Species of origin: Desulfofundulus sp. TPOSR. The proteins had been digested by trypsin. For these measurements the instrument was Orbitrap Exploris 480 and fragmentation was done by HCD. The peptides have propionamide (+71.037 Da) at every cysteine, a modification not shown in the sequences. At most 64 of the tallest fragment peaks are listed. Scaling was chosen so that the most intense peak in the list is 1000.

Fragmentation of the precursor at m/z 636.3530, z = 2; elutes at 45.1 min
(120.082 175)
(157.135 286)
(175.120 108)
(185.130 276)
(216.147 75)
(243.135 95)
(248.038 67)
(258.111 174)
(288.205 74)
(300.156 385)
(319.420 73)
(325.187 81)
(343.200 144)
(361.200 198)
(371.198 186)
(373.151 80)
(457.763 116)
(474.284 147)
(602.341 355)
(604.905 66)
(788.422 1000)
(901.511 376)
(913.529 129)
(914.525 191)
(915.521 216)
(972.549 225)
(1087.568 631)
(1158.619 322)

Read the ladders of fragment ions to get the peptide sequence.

Precursor m/z 636.3530 at 2+ works out to 1270.691 Da neutral mass.

The y ions, taken from the C-terminus, build up from water plus a proton (19.018):
y1 175.120: +156.102 = R
y2 361.200: +186.080 = W
y3 474.284: +113.084 = L/I
y4 602.341: +128.057 = Q
y5 788.422: +186.081 = W
y6 901.511: +113.089 = L/I
y7 972.549: +71.038 = A
y8 1087.568: +115.019 = D
y9 1158.619: +71.051 = A
Interval from the last y ion to the full peptide (MH+): 113.08 = L/I

b ions, from the N-terminus, starting at a proton (1.007):
b2 185.130: +184.123 = a gap, perhaps A + L/I
b3 300.156: +115.026 = D
b4 371.198: +71.042 = A

Sequence matched: IADALWQIWR (theoretical mass 1270.682 Da). Caveat: nothing in these steps tells L from I.

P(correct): 99%
Peak annotations: a_2+ = 157.135, y_1+ = 175.120, b_2+ = 185.130, int(ADA) = 258.111, b_3+ = 300.156, a_4+ = 343.200, y_2+ = 361.200, b_4+ = 371.198, y_3+ = 474.284, y_4+ = 602.341, y_5+ = 788.422, y_6+ = 901.511, y_7+ = 972.549, y_8+ = 1087.568, y_9+ = 1158.619